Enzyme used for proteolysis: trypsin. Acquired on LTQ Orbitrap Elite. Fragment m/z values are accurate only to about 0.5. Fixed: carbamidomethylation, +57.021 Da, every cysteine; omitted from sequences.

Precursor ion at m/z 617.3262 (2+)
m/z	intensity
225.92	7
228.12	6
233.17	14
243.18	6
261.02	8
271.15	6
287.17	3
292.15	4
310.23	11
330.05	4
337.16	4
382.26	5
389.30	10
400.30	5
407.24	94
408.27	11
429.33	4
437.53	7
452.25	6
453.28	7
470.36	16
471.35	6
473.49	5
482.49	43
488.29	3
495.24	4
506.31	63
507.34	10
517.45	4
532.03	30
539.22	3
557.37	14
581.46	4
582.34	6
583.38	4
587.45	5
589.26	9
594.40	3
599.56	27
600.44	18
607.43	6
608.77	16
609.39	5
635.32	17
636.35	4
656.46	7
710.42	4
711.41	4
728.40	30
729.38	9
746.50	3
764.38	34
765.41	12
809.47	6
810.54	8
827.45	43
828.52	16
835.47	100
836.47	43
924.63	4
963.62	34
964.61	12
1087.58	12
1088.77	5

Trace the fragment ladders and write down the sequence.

Precursor m/z = 617.3262, charge = 2+, neutral mass = 1232.638 Da.

Starting from water plus a proton (19.018), the y series reads from the C-terminus:
y2 310.23: +291.21 = a gap that may be C(+57.02) + M, or K/Q + Y (this step gives no order)
y3 407.24: +97.01 = P
y4 506.31: +99.07 = V
y5 635.32: +129.01 = E
y6 764.38: +129.06 = E
y7 835.47: +71.09 = A
y8 963.62: +128.15 = K/Q
Delta mass, final y ion to intact peptide (MH+): 270.03 = a gap that may be N + R (this step gives no order)

b ladder as read from the N-terminus, with a proton (1.007) as the base:
b(n) 271.15: +270.14 = a gap that may be N + R (this step gives no order)
b(n) 470.36: +199.21 = a gap that may be A + K/Q (this step gives no order)
b(n) 728.40: +258.04 = a gap consistent with E + E
b(n) 827.45: +99.05 = V
b(n) 924.63: +97.18 = P
b(n) 1087.58: +162.95 = Y
From the end of the b ladder to the whole peptide (MH+, less water): 128.05 = K/Q

These singly charged ions give only part of the sequence: [gap 270.14](K/Q)AEEVPY(K/Q).

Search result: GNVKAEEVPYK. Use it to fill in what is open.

The gap of 270.14 is GNV, calculated 270.133.
Its calculated mass is 1232.640 Da, and the precursor gives 1232.638.

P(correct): 0.99
Assigned peaks: 310.23 [y2+], 407.24 [y3+], 506.31 [y4+], 635.32 [y5+], 764.38 [y6+], 835.47 [y7+], 963.62 [y8+], 482.49 [y8++], 532.03 [y9++], 271.15 [b3+], 470.36 [b5+], 728.40 [b7+], 827.45 [b8+], 924.63 [b9+], 1087.58 [b10+], 292.15 [y2-H2O+], 389.30 [y3-H2O+], 488.29 [y4-H2O+], 746.50 [y6-H2O+], 382.26 [b4-NH3+], 452.25 [b5-H2O+], 453.28 [b5-NH3+], 581.46 [b6-H2O+], 582.34 [b6-NH3+], 710.42 [b7-H2O+], 809.47 [b8-H2O+], 810.54 [b8-NH3+], 243.18 [a3+], 408.27 [y3+ isotope], 471.35 [b5+ isotope], 507.34 [y4+ isotope], 636.35 [y5+ isotope], 729.38 [b7+ isotope], 765.41 [y6+ isotope], 828.52 [b8+ isotope], 836.47 [y7+ isotope], 964.61 [y8+ isotope], 1088.77 [b10+ isotope]